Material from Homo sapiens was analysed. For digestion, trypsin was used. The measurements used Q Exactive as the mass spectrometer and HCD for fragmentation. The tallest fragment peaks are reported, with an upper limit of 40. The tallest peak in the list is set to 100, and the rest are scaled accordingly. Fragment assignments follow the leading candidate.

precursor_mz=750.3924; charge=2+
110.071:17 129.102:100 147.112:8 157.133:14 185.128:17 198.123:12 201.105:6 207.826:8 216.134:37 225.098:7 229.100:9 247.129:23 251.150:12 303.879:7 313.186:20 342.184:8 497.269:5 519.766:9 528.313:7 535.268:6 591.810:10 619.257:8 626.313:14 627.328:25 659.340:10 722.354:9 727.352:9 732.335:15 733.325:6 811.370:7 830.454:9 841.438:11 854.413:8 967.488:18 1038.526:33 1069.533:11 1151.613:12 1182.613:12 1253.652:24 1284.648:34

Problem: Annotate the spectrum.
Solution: 216.134: b(2); 1284.648: y(12); 627.328: b(12)²⁺; 1253.652: b(12); 247.129: y(2); 313.186: b(3); 626.313: int. PSKPSE; 1182.613: b(11); 198.123: b(2)-H2O; 1069.533: b(10); 841.438: b(8); 659.340: y(6); 591.810: b(11)²⁺; 342.184: int. PML; 528.313: b(5); 535.268: b(10)²⁺; 497.269: int. PSKPS

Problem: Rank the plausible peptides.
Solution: SKPSKPSEPMLALD (almost certain, 99%)

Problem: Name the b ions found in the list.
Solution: b2, b3, b5, b8, b10, b11 and b12.